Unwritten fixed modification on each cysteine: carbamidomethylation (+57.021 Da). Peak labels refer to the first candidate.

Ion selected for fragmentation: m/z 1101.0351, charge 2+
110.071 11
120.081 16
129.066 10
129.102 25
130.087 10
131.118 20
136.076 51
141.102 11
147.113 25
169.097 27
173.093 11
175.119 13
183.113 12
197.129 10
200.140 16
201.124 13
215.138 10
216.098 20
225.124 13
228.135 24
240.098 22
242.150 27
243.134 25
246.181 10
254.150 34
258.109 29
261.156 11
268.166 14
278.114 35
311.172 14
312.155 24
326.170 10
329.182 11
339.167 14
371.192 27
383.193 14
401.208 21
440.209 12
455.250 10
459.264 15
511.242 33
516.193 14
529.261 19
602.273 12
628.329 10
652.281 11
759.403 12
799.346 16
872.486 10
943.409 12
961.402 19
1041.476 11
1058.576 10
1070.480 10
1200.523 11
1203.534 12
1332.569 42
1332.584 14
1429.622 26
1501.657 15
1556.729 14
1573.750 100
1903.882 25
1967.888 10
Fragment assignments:
- 147.11: y1
- 261.16: y2
- 759.40: y6
- 872.49: y7
- 1058.58: y8
- 1573.75: y13
- 401.21: b4
- 529.26: b5
- 628.33: b6
- 129.10: y1-H2O
- 130.09: y1-NH3
- 1556.73: y13-NH3
- 254.15: b3-H2O
- 383.19: b4-H2O
- 371.19: int(LEQ)
- 516.19: int(PSTDD)
Leading candidate: ASLEQVPSTDDWLQQELNK [probable, 90%]
PTMs: none
Molecular formula: C95H149N25O35
Explained intensity: 30%
Cleavages seen: 8 of 18
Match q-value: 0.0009
Termini: one end was not made by the enzyme
Order taken from the database: A1-E4, P7-D11, Q14-L17

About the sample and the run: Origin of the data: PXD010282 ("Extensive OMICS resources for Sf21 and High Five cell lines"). Species listed for the study: Spodoptera frugiperda and Trichoplusia ni. Sample details: strain: Sf21; material: cells; extract: tryptic peptides, high pH reversed-phase prefractionated; method: MaxQuant Andromeda peak list, HCD FTMS. enzyme=trypsin. Fragment peaks have been charge-reduced to 1+ wherever their charge could be determined.